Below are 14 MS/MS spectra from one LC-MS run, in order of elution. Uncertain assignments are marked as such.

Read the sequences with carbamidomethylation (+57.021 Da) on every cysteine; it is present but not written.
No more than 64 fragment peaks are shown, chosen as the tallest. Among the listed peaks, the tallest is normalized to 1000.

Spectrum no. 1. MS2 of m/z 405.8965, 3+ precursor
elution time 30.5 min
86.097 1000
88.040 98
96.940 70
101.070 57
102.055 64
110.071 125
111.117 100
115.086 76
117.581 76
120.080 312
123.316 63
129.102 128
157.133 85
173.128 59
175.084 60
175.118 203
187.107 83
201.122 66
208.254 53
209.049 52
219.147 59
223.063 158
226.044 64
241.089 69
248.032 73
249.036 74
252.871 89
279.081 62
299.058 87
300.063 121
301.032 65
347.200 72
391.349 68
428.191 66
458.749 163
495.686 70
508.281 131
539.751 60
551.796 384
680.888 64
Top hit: ISVAALRGEGSR (probable)
Mass error: -4.5 ppm; Bonds covered: 4 of 11
Interpreted peaks:
86.097 1000 "imm. L/I"
88.040 98 "none"
96.940 70 "none"
101.070 57 "none"
102.055 64 "imm. E"
110.071 125 "none"
111.117 100 "none"
115.086 76 "none"
117.581 76 "none"
120.080 312 "none"
123.316 63 "none"
129.102 128 "none"
157.133 85 "none"
173.128 59 "a2"
175.084 60 "none"
175.118 203 "y1"
187.107 83 "int. SV"
201.122 66 "b2"
208.254 53 "none"
209.049 52 "none"
219.147 59 "none"
223.063 158 "none"
226.044 64 "none"
241.089 69 "none"
248.032 73 "none"
249.036 74 "none"
252.871 89 "none"
279.081 62 "none"
299.058 87 "none"
300.063 121 "none"
301.032 65 "none"
347.200 72 "none"
391.349 68 "none"
428.191 66 "none"
458.749 163 "y9(2+)"
495.686 70 "none"
508.281 131 "y10(2+)"
539.751 60 "none"
551.796 384 "y11(2+)"
680.888 64 "none"

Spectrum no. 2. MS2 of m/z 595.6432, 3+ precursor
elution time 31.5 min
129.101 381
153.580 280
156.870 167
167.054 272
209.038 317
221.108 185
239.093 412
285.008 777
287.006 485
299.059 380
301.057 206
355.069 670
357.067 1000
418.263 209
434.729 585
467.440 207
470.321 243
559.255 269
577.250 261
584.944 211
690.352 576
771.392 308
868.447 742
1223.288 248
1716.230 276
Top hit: KM(+15.99)EATLLNPSEHGLTK (probable)
Mass error: -3.4 ppm; Bonds covered: 4 of 15
Interpreted peaks:
129.101 381 "y1-H2O"
153.580 280 "none"
156.870 167 "none"
167.054 272 "none"
209.038 317 "none"
221.108 185 "none"
239.093 412 "none"
285.008 777 "none"
287.006 485 "none"
299.059 380 "none"
301.057 206 "none"
355.069 670 "none"
357.067 1000 "none"
418.263 209 "y4"
434.729 585 "y8(2+)"
467.440 207 "none"
470.321 243 "none"
559.255 269 "b5-H2O"
577.250 261 "none"
584.944 211 "none"
690.352 576 "b6"
771.392 308 "y7"
868.447 742 "y8"
1223.288 248 "none"
1716.230 276 "none"

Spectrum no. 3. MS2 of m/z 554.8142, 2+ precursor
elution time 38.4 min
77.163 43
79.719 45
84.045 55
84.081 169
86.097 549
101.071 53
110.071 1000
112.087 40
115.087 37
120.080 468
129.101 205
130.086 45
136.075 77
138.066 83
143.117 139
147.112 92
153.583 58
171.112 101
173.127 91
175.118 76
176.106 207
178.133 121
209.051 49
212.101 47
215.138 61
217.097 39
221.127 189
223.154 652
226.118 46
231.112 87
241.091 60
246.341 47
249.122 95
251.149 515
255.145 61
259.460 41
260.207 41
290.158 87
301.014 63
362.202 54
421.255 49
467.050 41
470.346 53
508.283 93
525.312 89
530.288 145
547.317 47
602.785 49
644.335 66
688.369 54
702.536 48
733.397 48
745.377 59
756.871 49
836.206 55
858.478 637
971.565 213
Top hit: HLGLYPVGPR (secure)
Mass error: -4.6 ppm; Bonds covered: 5 of 9
Interpreted peaks:
77.163 43 "none"
79.719 45 "none"
84.045 55 "none"
84.081 169 "none"
86.097 549 "imm. L/I"
101.071 53 "none"
110.071 1000 "imm. H"
112.087 40 "imm. R-NH3"
115.087 37 "none"
120.080 468 "none"
129.101 205 "none"
130.086 45 "none"
136.075 77 "imm. Y"
138.066 83 "none"
143.117 139 "int. LG-CO"
147.112 92 "none"
153.583 58 "none"
171.112 101 "int. LG"
173.127 91 "none"
175.118 76 "y1"
176.106 207 "none"
178.133 121 "none"
209.051 49 "none"
212.101 47 "none"
215.138 61 "none"
217.097 39 "none"
221.127 189 "none"
223.154 652 "a2"
226.118 46 "none"
231.112 87 "none"
241.091 60 "none"
246.341 47 "none"
249.122 95 "none"
251.149 515 "b2"
255.145 61 "y2-NH3"
259.460 41 "none"
260.207 41 "none"
290.158 87 "b3-H2O"
301.014 63 "none"
362.202 54 "none"
421.255 49 "b4"
467.050 41 "none"
470.346 53 "none"
508.283 93 "y5-NH3"
525.312 89 "y5"
530.288 145 "none"
547.317 47 "none"
602.785 49 "none"
644.335 66 "none"
688.369 54 "y6"
702.536 48 "none"
733.397 48 "none"
745.377 59 "none"
756.871 49 "none"
836.206 55 "none"
858.478 637 "y8"
971.565 213 "y9"

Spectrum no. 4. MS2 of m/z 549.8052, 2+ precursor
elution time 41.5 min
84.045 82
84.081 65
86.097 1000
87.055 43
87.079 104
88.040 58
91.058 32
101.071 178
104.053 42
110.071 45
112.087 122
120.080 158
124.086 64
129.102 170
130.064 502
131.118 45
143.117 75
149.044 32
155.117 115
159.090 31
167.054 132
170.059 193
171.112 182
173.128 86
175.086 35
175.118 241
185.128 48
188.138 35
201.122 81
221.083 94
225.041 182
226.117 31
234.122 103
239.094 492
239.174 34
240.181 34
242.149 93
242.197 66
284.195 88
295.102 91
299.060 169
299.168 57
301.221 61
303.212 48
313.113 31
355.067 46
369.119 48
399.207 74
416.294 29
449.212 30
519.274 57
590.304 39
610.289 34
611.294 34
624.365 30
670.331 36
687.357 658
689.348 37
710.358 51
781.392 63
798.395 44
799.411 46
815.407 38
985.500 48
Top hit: IGLQPAGGMVR (secure)
Mass error: -5.2 ppm; Bonds covered: 5 of 10
Interpreted peaks:
84.045 82 "imm. Q-NH3"
84.081 65 "none"
86.097 1000 "imm. L/I"
87.055 43 "none"
87.079 104 "none"
88.040 58 "none"
91.058 32 "none"
101.071 178 "imm. Q"
104.053 42 "imm. M"
110.071 45 "none"
112.087 122 "imm. R-NH3"
120.080 158 "none"
124.086 64 "none"
129.102 170 "none"
130.064 502 "none"
131.118 45 "none"
143.117 75 "a2"
149.044 32 "none"
155.117 115 "none"
159.090 31 "none"
167.054 132 "none"
170.059 193 "none"
171.112 182 "b2"
173.128 86 "none"
175.086 35 "none"
175.118 241 "y1"
185.128 48 "none"
188.138 35 "none"
201.122 81 "none"
221.083 94 "none"
225.041 182 "none"
226.117 31 "int. PAG"
234.122 103 "none"
239.094 492 "none"
239.174 34 "none"
240.181 34 "none"
242.149 93 "none"
242.197 66 "none"
284.195 88 "b3"
295.102 91 "none"
299.060 169 "none"
299.168 57 "int. GLQ"
301.221 61 "none"
303.212 48 "none"
313.113 31 "none"
355.067 46 "none"
369.119 48 "none"
399.207 74 "none"
416.294 29 "none"
449.212 30 "none"
519.274 57 "none"
590.304 39 "y6"
610.289 34 "none"
611.294 34 "none"
624.365 30 "none"
670.331 36 "y7-NH3"
687.357 658 "y7"
689.348 37 "none"
710.358 51 "none"
781.392 63 "none"
798.395 44 "y8-NH3"
799.411 46 "none"
815.407 38 "y8"
985.500 48 "none"

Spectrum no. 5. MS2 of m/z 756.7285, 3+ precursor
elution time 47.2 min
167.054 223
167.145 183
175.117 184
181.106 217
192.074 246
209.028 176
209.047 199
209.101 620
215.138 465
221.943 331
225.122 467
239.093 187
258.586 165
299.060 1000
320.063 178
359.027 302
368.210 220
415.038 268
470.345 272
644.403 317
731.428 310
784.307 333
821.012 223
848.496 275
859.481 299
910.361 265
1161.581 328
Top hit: AHADKVLISGDSGGTGASPLSSIK (probable)
Mass error: -5.3 ppm; Bonds covered: 6 of 23
Interpreted peaks:
167.054 223 "none"
167.145 183 "none"
175.117 184 "none"
181.106 217 "a2"
192.074 246 "none"
209.028 176 "none"
209.047 199 "none"
209.101 620 "b2"
215.138 465 "none"
221.943 331 "none"
225.122 467 "none"
239.093 187 "none"
258.586 165 "none"
299.060 1000 "none"
320.063 178 "none"
359.027 302 "none"
368.210 220 "b7(2+)"
415.038 268 "none"
470.345 272 "none"
644.403 317 "y6"
731.428 310 "y7"
784.307 333 "none"
821.012 223 "none"
848.496 275 "b8"
859.481 299 "y9"
910.361 265 "none"
1161.581 328 "none"

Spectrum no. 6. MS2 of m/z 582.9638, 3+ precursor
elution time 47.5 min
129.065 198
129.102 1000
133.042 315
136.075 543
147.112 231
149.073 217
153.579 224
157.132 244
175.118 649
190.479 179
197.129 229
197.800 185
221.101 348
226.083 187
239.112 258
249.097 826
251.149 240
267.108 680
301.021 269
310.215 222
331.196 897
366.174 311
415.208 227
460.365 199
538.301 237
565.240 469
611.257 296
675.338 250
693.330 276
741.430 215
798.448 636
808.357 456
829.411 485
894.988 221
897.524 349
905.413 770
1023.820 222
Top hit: M(+15.99)KPVIGVTPDFNAGER (probable)
Mass error: -4.3 ppm; Bonds covered: 5 of 15
Interpreted peaks:
129.065 198 "none"
129.102 1000 "none"
133.042 315 "none"
136.075 543 "none"
147.112 231 "none"
149.073 217 "none"
153.579 224 "none"
157.132 244 "none"
175.118 649 "y1"
190.479 179 "none"
197.129 229 "none"
197.800 185 "none"
221.101 348 "none"
226.083 187 "none"
239.112 258 "none"
249.097 826 "none"
251.149 240 "none"
267.108 680 "none"
301.021 269 "none"
310.215 222 "none"
331.196 897 "none"
366.174 311 "none"
415.208 227 "none"
460.365 199 "none"
538.301 237 "none"
565.240 469 "none"
611.257 296 "none"
675.338 250 "none"
693.330 276 "y6"
741.430 215 "b7"
798.448 636 "none"
808.357 456 "y7"
829.411 485 "none"
894.988 221 "none"
897.524 349 "none"
905.413 770 "y8"
1023.820 222 "none"

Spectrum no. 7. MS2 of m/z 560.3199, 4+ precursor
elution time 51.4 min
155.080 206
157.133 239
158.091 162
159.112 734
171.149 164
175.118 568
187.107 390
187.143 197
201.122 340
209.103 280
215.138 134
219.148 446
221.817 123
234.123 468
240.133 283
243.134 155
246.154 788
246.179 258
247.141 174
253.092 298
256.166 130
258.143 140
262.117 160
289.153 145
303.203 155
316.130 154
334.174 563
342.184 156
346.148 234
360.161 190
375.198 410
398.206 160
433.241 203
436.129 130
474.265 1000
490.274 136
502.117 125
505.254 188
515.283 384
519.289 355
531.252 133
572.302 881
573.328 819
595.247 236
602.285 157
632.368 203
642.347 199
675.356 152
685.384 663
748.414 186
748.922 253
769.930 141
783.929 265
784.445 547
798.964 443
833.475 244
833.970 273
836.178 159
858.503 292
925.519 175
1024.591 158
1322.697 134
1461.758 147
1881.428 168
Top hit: AALEKEPLKRPFDAVVVEAR (probable)
Mass error: -1.2 ppm; Bonds covered: 9 of 19
Interpreted peaks:
155.080 206 "none"
157.133 239 "none"
158.091 162 "y1-NH3"
159.112 734 "none"
171.149 164 "none"
175.118 568 "y1"
187.107 390 "none"
187.143 197 "none"
201.122 340 "none"
209.103 280 "none"
215.138 134 "none"
219.148 446 "none"
221.817 123 "none"
234.123 468 "none"
240.133 283 "none"
243.134 155 "none"
246.154 788 "y2"
246.179 258 "none"
247.141 174 "none"
253.092 298 "none"
256.166 130 "b3"
258.143 140 "none"
262.117 160 "none"
289.153 145 "none"
303.203 155 "none"
316.130 154 "none"
334.174 563 "none"
342.184 156 "none"
346.148 234 "none"
360.161 190 "none"
375.198 410 "y3"
398.206 160 "none"
433.241 203 "none"
436.129 130 "none"
474.265 1000 "y4"
490.274 136 "none"
502.117 125 "none"
505.254 188 "none"
515.283 384 "none"
519.289 355 "none"
531.252 133 "none"
572.302 881 "none"
573.328 819 "y5"
595.247 236 "none"
602.285 157 "none"
632.368 203 "none"
642.347 199 "b6"
675.356 152 "none"
685.384 663 "y12-NH3(2+)"
748.414 186 "b13(2+)"
748.922 253 "b13(2+) 13C"
769.930 141 "none"
783.929 265 "b14(2+)"
784.445 547 "none"
798.964 443 "y14(2+)"
833.475 244 "b15(2+)"
833.970 273 "b15(2+) 13C"
836.178 159 "none"
858.503 292 "none"
925.519 175 "none"
1024.591 158 "none"
1322.697 134 "none"
1461.758 147 "none"
1881.428 168 "none"

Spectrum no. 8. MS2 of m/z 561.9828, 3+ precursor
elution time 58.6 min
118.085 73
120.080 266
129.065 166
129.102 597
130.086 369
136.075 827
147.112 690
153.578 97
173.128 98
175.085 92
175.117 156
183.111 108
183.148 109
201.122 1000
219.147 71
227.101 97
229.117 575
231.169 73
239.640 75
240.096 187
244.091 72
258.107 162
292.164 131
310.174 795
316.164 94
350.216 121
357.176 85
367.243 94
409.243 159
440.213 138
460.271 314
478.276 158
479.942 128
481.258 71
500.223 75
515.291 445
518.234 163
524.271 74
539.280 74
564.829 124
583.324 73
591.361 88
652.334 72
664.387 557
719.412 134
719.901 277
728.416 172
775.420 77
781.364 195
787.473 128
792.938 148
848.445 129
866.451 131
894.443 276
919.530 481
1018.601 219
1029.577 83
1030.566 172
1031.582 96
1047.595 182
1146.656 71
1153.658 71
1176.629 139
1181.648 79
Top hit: VEQPLRLPVQDVYK (secure)
Mass error: -5.3 ppm; Bonds covered: 8 of 13
Interpreted peaks:
118.085 73 "none"
120.080 266 "none"
129.065 166 "none"
129.102 597 "y1-H2O"
130.086 369 "y1-NH3"
136.075 827 "imm. Y"
147.112 690 "y1"
153.578 97 "none"
173.128 98 "none"
175.085 92 "none"
175.117 156 "none"
183.111 108 "none"
183.148 109 "none"
201.122 1000 "a2"
219.147 71 "none"
227.101 97 "none"
229.117 575 "b2"
231.169 73 "none"
239.640 75 "none"
240.096 187 "int. EQ-H2O"
244.091 72 "int. QD"
258.107 162 "int. EQ"
292.164 131 "y2-H2O"
310.174 795 "y2"
316.164 94 "none"
350.216 121 "none"
357.176 85 "b3"
367.243 94 "int. PLR"
409.243 159 "y3"
440.213 138 "int. PVQD"
460.271 314 "none"
478.276 158 "none"
479.942 128 "none"
481.258 71 "none"
500.223 75 "none"
515.291 445 "none"
518.234 163 "none"
524.271 74 "y4"
539.280 74 "int. PVQDV"
564.829 124 "none"
583.324 73 "none"
591.361 88 "none"
652.334 72 "none"
664.387 557 "y11(2+)"
719.412 134 "y12-H2O(2+)"
719.901 277 "y12-NH3(2+)"
728.416 172 "y12(2+)"
775.420 77 "none"
781.364 195 "none"
787.473 128 "none"
792.938 148 "y13(2+)"
848.445 129 "y7"
866.451 131 "none"
894.443 276 "none"
919.530 481 "none"
1018.601 219 "none"
1029.577 83 "none"
1030.566 172 "none"
1031.582 96 "none"
1047.595 182 "none"
1146.656 71 "none"
1153.658 71 "none"
1176.629 139 "none"
1181.648 79 "none"
Probable second peptide in the scan: IVHMQDGLIV (2+, m/z 562.81): y1 118.085, y2 231.169, b3 350.216, b4 481.258, b7 781.364, b8 894.443

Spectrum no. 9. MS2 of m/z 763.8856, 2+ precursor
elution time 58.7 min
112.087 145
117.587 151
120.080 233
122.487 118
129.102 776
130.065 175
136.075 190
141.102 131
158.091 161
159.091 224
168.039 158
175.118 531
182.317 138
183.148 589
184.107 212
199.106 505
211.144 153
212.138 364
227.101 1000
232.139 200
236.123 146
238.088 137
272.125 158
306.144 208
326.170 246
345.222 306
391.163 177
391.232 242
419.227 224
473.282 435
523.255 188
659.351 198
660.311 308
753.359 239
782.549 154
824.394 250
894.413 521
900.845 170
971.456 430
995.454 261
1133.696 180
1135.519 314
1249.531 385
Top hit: (-17.03)-QPPILTPHPGEMAR (probable)
Mass error: -9.5 ppm; Bonds covered: 5 of 13
Interpreted peaks:
112.087 145 "imm. R-NH3"
117.587 151 "none"
120.080 233 "none"
122.487 118 "none"
129.102 776 "none"
130.065 175 "none"
136.075 190 "none"
141.102 131 "none"
158.091 161 "y1-NH3"
159.091 224 "none"
168.039 158 "none"
175.118 531 "y1"
182.317 138 "none"
183.148 589 "none"
184.107 212 "none"
199.106 505 "none"
211.144 153 "none"
212.138 364 "none"
227.101 1000 "none"
232.139 200 "none"
236.123 146 "none"
238.088 137 "none"
272.125 158 "none"
306.144 208 "b3"
326.170 246 "none"
345.222 306 "none"
391.163 177 "none"
391.232 242 "a4"
419.227 224 "b4"
473.282 435 "none"
523.255 188 "none"
659.351 198 "none"
660.311 308 "y6"
753.359 239 "none"
782.549 154 "none"
824.394 250 "none"
894.413 521 "y8"
900.845 170 "none"
971.456 430 "none"
995.454 261 "none"
1133.696 180 "none"
1135.519 314 "none"
1249.531 385 "none"

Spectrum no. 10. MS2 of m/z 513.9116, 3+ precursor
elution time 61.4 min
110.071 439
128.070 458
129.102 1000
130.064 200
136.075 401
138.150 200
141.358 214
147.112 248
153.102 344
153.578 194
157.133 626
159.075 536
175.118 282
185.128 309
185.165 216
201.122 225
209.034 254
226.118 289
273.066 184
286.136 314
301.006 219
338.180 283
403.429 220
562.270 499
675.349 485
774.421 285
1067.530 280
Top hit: TGSPMYEVLSHYR (secure)
Mass error: -3.8 ppm; Bonds covered: 6 of 12
Interpreted peaks:
110.071 439 "imm. H"
128.070 458 "none"
129.102 1000 "none"
130.064 200 "none"
136.075 401 "imm. Y"
138.150 200 "none"
141.358 214 "none"
147.112 248 "none"
153.102 344 "none"
153.578 194 "none"
157.133 626 "none"
159.075 536 "b2"
175.118 282 "y1"
185.128 309 "none"
185.165 216 "none"
201.122 225 "none"
209.034 254 "none"
226.118 289 "none"
273.066 184 "none"
286.136 314 "none"
301.006 219 "none"
338.180 283 "y2"
403.429 220 "none"
562.270 499 "y4"
675.349 485 "y5"
774.421 285 "y6"
1067.530 280 "none"

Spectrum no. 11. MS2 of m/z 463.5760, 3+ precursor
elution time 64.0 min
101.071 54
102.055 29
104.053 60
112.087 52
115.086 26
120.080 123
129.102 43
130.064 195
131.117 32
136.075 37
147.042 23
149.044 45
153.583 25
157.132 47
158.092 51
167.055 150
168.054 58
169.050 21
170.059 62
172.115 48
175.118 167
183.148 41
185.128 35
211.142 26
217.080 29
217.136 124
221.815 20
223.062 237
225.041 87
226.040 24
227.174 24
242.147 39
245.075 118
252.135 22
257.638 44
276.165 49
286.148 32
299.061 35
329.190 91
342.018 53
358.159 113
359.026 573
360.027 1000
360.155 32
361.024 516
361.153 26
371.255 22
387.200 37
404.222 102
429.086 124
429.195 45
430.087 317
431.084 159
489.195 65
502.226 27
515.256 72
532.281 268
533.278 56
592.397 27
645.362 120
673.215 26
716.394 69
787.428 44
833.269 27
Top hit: MIDELAALQQTR (secure)
Mass error: -4.9 ppm; Bonds covered: 9 of 11
Interpreted peaks:
101.071 54 "imm. Q"
102.055 29 "imm. E"
104.053 60 "imm. M"
112.087 52 "imm. R-NH3"
115.086 26 "none"
120.080 123 "none"
129.102 43 "none"
130.064 195 "none"
131.117 32 "none"
136.075 37 "none"
147.042 23 "none"
149.044 45 "none"
153.583 25 "none"
157.132 47 "none"
158.092 51 "y1-NH3"
167.055 150 "none"
168.054 58 "none"
169.050 21 "none"
170.059 62 "none"
172.115 48 "none"
175.118 167 "y1"
183.148 41 "none"
185.128 35 "none"
211.142 26 "none"
217.080 29 "none"
217.136 124 "a2"
221.815 20 "none"
223.062 237 "none"
225.041 87 "none"
226.040 24 "none"
227.174 24 "none"
242.147 39 "none"
245.075 118 "none"
252.135 22 "none"
257.638 44 "y4-H2O(2+)"
276.165 49 "y2"
286.148 32 "none"
299.061 35 "none"
329.190 91 "none"
342.018 53 "none"
358.159 113 "int. IDE"
359.026 573 "none"
360.027 1000 "none"
360.155 32 "b3"
361.024 516 "none"
361.153 26 "none"
371.255 22 "none"
387.200 37 "y3-NH3"
404.222 102 "y3"
429.086 124 "none"
429.195 45 "int. DELA"
430.087 317 "none"
431.084 159 "none"
489.195 65 "b4"
502.226 27 "none"
515.256 72 "y4-NH3"
532.281 268 "y4"
533.278 56 "none"
592.397 27 "none"
645.362 120 "y5"
673.215 26 "none"
716.394 69 "y6"
787.428 44 "y7"
833.269 27 "none"

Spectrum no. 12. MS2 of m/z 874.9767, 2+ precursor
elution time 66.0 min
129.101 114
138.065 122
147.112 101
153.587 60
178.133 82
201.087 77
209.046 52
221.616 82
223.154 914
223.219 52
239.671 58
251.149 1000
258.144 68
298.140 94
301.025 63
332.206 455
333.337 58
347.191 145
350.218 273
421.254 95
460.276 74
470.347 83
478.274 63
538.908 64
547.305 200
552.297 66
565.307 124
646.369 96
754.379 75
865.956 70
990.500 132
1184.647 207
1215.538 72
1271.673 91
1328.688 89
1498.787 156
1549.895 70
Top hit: HLVAGSPAEQIVSLAEK (secure)
Mass error: -4.6 ppm; Bonds covered: 11 of 16
Interpreted peaks:
129.101 114 "y1-H2O"
138.065 122 "none"
147.112 101 "y1"
153.587 60 "none"
178.133 82 "none"
201.087 77 "int. AE"
209.046 52 "none"
221.616 82 "none"
223.154 914 "a2"
223.219 52 "none"
239.671 58 "none"
251.149 1000 "b2"
258.144 68 "y2-H2O"
298.140 94 "int. PAE"
301.025 63 "none"
332.206 455 "b3-H2O"
333.337 58 "none"
347.191 145 "y3"
350.218 273 "b3"
421.254 95 "b4"
460.276 74 "y4"
470.347 83 "none"
478.274 63 "b5"
538.908 64 "none"
547.305 200 "y5"
552.297 66 "b11(2+)"
565.307 124 "b6"
646.369 96 "y6"
754.379 75 "none"
865.956 70 "none"
990.500 132 "b10"
1184.647 207 "y11"
1215.538 72 "none"
1271.673 91 "y12"
1328.688 89 "y13"
1498.787 156 "y15"
1549.895 70 "none"

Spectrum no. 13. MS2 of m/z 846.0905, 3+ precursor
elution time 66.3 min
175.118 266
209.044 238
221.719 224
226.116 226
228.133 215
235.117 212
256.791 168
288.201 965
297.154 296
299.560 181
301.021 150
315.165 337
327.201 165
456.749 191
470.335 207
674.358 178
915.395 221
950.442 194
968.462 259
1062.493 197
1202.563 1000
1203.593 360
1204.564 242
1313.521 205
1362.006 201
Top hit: DKAVGVINSYTSVPHTFTSEDIR (uncertain)
Interpreted peaks:
175.118 266 "y1"
209.044 238 "none"
221.719 224 "none"
226.116 226 "b2-H2O"
228.133 215 "int. IN"
235.117 212 "int. PH"
256.791 168 "none"
288.201 965 "y2"
297.154 296 "b3-H2O"
299.560 181 "none"
301.021 150 "none"
315.165 337 "b3"
327.201 165 "int. VIN"
456.749 191 "none"
470.335 207 "none"
674.358 178 "none"
915.395 221 "none"
950.442 194 "none"
968.462 259 "y8"
1062.493 197 "none"
1202.563 1000 "y10"
1203.593 360 "none"
1204.564 242 "none"
1313.521 205 "none"
1362.006 201 "none"

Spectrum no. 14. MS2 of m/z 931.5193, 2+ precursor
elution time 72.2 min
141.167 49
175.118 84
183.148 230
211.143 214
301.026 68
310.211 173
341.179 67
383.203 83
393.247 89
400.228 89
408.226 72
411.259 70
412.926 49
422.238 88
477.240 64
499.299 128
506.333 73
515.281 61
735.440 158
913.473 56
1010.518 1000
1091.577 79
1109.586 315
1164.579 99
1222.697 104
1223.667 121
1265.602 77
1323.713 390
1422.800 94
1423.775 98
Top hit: AGTPIVTLVPVGEEVPQR (secure)
Mass error: -3.7 ppm; Bonds covered: 9 of 17
Interpreted peaks:
141.167 49 "none"
175.118 84 "y1"
183.148 230 "int. PI-CO"
211.143 214 "int. PI"
301.026 68 "none"
310.211 173 "int. PIV"
341.179 67 "none"
383.203 83 "y3-NH3"
393.247 89 "none"
400.228 89 "y3"
408.226 72 "none"
411.259 70 "int. TPIV"
412.926 49 "none"
422.238 88 "b5-H2O"
477.240 64 "none"
499.299 128 "y4"
506.333 73 "none"
515.281 61 "none"
735.440 158 "b8-H2O"
913.473 56 "y8"
1010.518 1000 "y9"
1091.577 79 "y10-H2O"
1109.586 315 "y10"
1164.579 99 "none"
1222.697 104 "y11"
1223.667 121 "none"
1265.602 77 "none"
1323.713 390 "y12"
1422.800 94 "y13"
1423.775 98 "none"

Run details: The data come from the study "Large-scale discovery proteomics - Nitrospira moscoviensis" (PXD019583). The sample originates from Nitrospira moscoviensis. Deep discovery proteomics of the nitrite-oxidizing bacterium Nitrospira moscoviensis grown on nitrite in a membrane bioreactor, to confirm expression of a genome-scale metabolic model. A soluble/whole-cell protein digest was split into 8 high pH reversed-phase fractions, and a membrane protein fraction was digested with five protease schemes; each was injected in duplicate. Conditions of this sample: run type: fraction series; strain: M-1; genome: NZ_CP011801.1; material: cells; medium: NOB mineral salts medium with nitrite; setting: membrane bioreactor, steady state; extract: soluble protein fraction, high pH reversed-phase fractionated; fraction: high pH fraction 5. Protein cleavage by trypsin. Which instrument? Q Exactive.